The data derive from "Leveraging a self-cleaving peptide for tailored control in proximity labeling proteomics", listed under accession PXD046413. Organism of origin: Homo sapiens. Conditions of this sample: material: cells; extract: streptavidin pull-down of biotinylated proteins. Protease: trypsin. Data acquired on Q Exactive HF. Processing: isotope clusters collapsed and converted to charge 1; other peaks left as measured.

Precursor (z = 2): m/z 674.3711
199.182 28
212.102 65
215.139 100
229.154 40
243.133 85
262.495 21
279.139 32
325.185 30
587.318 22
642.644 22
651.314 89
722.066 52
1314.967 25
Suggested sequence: ITHLPTIPEMVP
Confidence: 0.60
Other contenders: something unlisted - 0.40
Identified fragments: b2 at 215.139